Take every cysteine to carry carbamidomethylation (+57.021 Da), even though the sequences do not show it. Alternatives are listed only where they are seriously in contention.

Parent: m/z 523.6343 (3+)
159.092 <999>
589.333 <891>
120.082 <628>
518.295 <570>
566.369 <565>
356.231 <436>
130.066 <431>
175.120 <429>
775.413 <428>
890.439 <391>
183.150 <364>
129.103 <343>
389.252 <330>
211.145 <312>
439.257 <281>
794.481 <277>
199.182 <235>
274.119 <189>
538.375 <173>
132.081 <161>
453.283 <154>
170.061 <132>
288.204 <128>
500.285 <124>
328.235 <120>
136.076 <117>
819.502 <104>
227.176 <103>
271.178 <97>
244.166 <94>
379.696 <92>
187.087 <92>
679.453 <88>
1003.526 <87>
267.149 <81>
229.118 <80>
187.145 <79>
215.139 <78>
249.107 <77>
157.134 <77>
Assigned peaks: y1 +R at 175.120; y2 +I at 288.204; y3 +T at 389.252; y4 +E at 518.295; y5 +A at 589.333; y6 +W at 775.413; y7 +D at 890.439; y8 +L at 1003.526; b4 at 356.231; b5 +P at 453.283; b6 +L at 566.369; b7 +L at 679.453; b8 +D at 794.481; y2-NH3 at 271.178; y4-H2O at 500.285; y6-NH3(2+) at 379.696; a4 at 328.235; a6 at 538.375; internal PL-CO at 183.150; internal TI-CO at 187.145; internal LL-CO at 199.182; internal PL at 211.145; internal TI at 215.139; internal LL at 227.176; internal LD at 229.118; internal PLLD at 439.257; W immonium at 159.092
Matches:
  KAGVPLLDWAETIR | 99%
Mass error: +5.6 ppm
Bonds covered: 10 of 13
From protein: Hemerythrin-like domain-containing protein (KsCSTR_01370, Q1PV08)
Position in protein: 145-158
Protein's organism: Kuenenia stuttgartiensis
Observed mass: 1567.881 Da

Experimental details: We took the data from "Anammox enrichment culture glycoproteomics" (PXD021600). Species listed for the study: Candidatus Kuenenia stuttgartensis and Candidatus Brocadia sapporoensis. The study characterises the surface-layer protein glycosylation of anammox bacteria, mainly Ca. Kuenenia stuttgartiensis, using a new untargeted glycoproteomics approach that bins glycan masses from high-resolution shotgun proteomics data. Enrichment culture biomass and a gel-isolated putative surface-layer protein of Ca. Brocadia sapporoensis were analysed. Conditions of this sample: material: enrichment culture biomass. Digestion of the proteins employed trypsin. The instrument in this experiment was Q Exactive; ions were fragmented by HCD.